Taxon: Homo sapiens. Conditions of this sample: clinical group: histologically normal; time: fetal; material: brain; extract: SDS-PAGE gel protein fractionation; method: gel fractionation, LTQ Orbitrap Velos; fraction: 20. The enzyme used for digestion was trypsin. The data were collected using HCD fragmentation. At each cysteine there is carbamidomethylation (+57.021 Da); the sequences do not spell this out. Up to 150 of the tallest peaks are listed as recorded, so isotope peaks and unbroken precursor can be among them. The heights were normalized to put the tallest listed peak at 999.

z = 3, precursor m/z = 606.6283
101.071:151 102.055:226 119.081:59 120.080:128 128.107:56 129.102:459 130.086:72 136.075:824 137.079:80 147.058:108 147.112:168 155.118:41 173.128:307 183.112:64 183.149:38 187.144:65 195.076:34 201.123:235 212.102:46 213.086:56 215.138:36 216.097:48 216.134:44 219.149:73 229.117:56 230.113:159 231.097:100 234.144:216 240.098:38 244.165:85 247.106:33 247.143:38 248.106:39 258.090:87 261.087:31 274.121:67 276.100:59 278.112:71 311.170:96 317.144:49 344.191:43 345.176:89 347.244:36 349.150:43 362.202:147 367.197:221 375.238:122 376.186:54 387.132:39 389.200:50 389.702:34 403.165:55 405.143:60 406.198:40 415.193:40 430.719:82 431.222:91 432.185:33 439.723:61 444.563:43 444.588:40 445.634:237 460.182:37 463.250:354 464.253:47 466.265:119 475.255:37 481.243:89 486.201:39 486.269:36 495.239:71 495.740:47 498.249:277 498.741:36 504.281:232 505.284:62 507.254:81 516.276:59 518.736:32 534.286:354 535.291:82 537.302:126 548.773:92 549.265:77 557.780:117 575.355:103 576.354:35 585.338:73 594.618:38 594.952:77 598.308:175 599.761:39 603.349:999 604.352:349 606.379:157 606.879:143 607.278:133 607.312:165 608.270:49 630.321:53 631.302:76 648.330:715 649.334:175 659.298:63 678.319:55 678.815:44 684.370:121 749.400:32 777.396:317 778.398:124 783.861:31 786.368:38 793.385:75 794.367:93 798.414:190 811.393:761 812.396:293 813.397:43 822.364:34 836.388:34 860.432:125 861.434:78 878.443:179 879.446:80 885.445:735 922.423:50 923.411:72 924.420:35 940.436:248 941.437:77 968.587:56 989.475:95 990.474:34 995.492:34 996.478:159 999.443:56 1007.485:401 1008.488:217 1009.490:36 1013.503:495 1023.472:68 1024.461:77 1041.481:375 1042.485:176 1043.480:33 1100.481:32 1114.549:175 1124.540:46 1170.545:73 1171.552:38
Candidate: [Carbamyl]-KFVEVMTEYNATQSK [0.98]
Elemental formula: C79H124N20O27S; Backbone bonds with an ion: 9 of 14; From protein: Syntaxin-1B (STX1B, P61266); Measured neutral mass: 1816.863 Da
Fragment annotation:
  147.112 y1
  234.144 y2
  362.202 y3
  463.250 y4
  534.286 y5
  648.330 y6
  811.393 y7
  406.198 y7²⁺
  940.436 y8
  1041.481 y9
  777.396 b6
  389.200 b6²⁺
  878.443 b7
  439.723 b7²⁺
  1007.485 b8
  1170.545 b9
  678.319 b11²⁺
  836.388 b14²⁺
  129.102 y1-H2O
  130.086 y1-NH3
  216.134 y2-H2O
  344.191 y3-H2O
  345.176 y3-NH3
  516.276 y5-H2O
  630.321 y6-H2O
  631.302 y6-NH3
  793.385 y7-H2O
  794.367 y7-NH3
  922.423 y8-H2O
  923.411 y8-NH3
  1023.472 y9-H2O
  1024.461 y9-NH3
  860.432 b7-H2O
  430.719 b7-H2O²⁺
  989.475 b8-H2O
  495.239 b8-H2O²⁺
  783.861 b13-H2O²⁺
  749.400 a6
  201.123 int(VE-CO)
  212.102 int(TQ-H2O)
  213.086 int(TE-H2O)
  216.097 int(QS)
  219.149 int(FV-CO)
  229.117 int(VE)
  230.113 int(TQ)
  231.097 int(TE)
  247.143 int(FV)
  278.112 int(YN)
  317.144 int(TQS)
  349.150 int(YNA)
  376.186 int(FVE)
  415.193 int(NATQ)
  475.255 int(FVEV)
  101.071 imm Q
  102.055 imm E
  120.080 imm F
  136.075 imm Y
  137.079 imm Y iso1
  389.702 b6²⁺ iso1
  464.253 y4 iso1
  495.740 b8-H2O²⁺ iso1
  535.291 y5 iso1
  649.334 y6 iso1
  678.815 b11²⁺ iso1
  778.398 b6 iso1
  812.396 y7 iso1
  813.397 y7 iso2
  861.434 b7-H2O iso1
  879.446 b7 iso1
  924.420 y8-NH3 iso1
  941.437 y8 iso1
  990.474 b8-H2O iso1
  1008.488 b8 iso1
  1009.490 b8 iso2
  1042.485 y9 iso1
  1043.480 y9 iso2
  1171.552 b9 iso1